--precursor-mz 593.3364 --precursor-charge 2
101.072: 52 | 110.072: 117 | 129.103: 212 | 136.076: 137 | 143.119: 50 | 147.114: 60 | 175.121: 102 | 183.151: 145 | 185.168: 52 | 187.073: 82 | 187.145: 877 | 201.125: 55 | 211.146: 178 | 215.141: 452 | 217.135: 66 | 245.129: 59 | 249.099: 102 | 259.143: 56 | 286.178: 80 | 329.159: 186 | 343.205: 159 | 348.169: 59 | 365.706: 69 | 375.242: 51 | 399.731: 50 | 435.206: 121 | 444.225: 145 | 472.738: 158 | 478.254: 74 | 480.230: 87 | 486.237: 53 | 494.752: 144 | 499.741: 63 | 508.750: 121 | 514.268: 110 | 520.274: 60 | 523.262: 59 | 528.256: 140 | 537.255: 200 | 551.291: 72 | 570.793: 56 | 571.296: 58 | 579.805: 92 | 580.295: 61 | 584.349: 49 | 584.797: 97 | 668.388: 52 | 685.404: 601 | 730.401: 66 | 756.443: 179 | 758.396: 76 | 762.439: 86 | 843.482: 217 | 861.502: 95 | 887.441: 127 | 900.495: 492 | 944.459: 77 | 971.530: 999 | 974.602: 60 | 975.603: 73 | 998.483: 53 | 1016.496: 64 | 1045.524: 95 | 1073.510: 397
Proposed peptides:
#1 TLAGSAPNVTVR (prob. 99%)
Formula: C50H88N16O17 | Calculated monoisotopic mass: 1184.6513 Da | Precursor error: +5.8 ppm | Protein: Glycosyltransferase (C3Y92_18900, A0A4P6HR33) | Residues: 387-398
Peak identities: 175.121 (y1) | 187.145 (a2) | 201.125 (VT internal) | 215.141 (b2) | 286.178 (b3) | 343.205 (y6 2+) | 375.242 (y3) | 685.404 (y6) | 756.443 (y7) | 843.482 (y8) | 900.495 (y9) | 971.530 (y10)

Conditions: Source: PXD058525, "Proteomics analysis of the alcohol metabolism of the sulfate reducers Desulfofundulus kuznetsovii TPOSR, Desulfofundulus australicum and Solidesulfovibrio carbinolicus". The sample: material: cells; genotype: wild type; treatment: electron donor: methanol; dose: 20 mM; medium: sulfate basal medium with cobalt and vitamin B12; time: mid-exponential phase. Enzymatic digestion was performed using trypsin. Run on Orbitrap Exploris 480, fragmented with HCD.